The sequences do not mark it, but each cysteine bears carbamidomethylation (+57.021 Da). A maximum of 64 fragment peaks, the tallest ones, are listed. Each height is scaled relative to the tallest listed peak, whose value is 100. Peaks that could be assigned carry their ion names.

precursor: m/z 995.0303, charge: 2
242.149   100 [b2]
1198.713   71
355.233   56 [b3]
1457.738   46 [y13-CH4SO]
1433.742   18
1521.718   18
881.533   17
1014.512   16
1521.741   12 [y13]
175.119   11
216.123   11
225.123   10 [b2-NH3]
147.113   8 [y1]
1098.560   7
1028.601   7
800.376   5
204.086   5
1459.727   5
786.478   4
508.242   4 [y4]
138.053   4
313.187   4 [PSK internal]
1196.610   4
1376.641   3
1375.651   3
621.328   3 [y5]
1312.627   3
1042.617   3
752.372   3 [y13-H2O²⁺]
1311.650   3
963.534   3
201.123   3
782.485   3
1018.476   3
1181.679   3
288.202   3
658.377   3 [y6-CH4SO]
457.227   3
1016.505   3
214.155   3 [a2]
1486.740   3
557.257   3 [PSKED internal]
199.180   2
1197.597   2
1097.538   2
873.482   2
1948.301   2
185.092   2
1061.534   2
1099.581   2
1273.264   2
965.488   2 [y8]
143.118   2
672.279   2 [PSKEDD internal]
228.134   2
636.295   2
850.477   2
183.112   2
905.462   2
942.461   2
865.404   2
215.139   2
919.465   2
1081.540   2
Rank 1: IQIIPSKEDDKTIM(+15.99)VDK, 99%
Mods: oxidation on M14 | Theoretical neutral mass: 1988.0500 Da | Mass error: -2.0 ppm | Explained intensity: 47% | Bonds covered: 7 of 16 | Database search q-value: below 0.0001 | Residues whose order the peaks leave open: I1-Q2, P5-D9, D10-T12, M14-D16

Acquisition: Biological source: Schistosoma mansoni. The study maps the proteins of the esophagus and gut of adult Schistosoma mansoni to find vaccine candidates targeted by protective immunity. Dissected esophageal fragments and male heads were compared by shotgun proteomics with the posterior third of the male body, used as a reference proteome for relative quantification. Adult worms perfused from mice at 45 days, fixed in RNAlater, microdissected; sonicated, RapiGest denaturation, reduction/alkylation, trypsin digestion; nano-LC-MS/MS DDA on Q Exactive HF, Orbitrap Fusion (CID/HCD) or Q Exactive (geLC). The sample: material: male posterior third (back end); time: adult, 45 days after mouse infection; sex: male. The proteins had been digested by trypsin.